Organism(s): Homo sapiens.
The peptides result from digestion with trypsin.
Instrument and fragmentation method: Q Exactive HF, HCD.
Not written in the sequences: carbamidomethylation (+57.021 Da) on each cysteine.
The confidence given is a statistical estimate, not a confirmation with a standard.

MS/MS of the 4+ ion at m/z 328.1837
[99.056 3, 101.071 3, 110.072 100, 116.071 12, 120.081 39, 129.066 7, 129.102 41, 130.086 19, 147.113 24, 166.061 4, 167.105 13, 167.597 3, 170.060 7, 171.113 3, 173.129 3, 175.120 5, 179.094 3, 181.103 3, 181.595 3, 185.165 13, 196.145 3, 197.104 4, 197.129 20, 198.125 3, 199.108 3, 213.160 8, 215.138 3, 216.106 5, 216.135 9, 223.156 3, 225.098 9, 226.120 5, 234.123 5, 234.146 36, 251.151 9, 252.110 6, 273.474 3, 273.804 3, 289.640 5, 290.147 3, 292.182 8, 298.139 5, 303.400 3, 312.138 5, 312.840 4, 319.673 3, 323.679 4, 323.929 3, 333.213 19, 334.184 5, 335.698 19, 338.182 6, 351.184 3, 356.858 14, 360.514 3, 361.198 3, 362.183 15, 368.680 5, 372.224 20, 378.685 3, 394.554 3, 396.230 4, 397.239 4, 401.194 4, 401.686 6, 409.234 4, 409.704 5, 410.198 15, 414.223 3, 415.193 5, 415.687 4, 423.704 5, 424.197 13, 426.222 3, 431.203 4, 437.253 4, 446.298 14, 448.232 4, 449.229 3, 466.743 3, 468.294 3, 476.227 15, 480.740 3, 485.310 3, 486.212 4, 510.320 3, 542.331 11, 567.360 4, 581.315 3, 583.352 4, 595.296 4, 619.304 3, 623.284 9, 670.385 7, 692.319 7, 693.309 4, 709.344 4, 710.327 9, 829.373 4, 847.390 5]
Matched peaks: 147.113: y_1 +K, 234.146: y_2 +S, 333.213: y_3 +V, 446.298: y_4 +L, 583.352: y_5 +H, 292.182: y_5²⁺, 670.385: y_6 +S, 335.698: y_6²⁺, 409.234: y_7²⁺ +F, 356.858: y_9³⁺ +HN, 394.554: y_10³⁺ +I, 129.102: y_1-H2O, 130.086: y_1-NH3, 216.135: y_2-H2O, 215.138: y_4-NH3²⁺, 361.198: b_3-H2O, 362.183: b_3-NH3, 181.103: b_3-H2O²⁺, 181.595: b_3-NH3²⁺, 476.227: b_4-NH3, 709.344: b_6-H2O, 710.327: b_6-NH3, 847.390: b_7-NH3, 423.704: b_7-H2O²⁺, 424.197: b_7-NH3²⁺, 480.740: b_8-NH3²⁺, 101.071: a_1, 323.679: parent-H2O⁴⁺, 185.165: internal LV-CO, 197.104: internal SH-CO, 213.160: internal LV, 223.156: internal IH-CO, 225.098: internal SH, 251.151: internal IH, 252.110: internal HN, 338.182: internal SHL, 437.253: internal SHLV, 486.212: internal HNFS, 110.072: immonium H, 120.081: immonium F, 323.929: parent-H2O⁴⁺+i
Call: QIHNFSHLVSK
Posterior probability: 99%
Molecular formula: C59H92N18O16
Precursor error: +9.0 ppm
Backbone bonds with an ion: 9 of 10
Neutral mass: 1308.706 Da
Residues the ladder does not order: H3-N4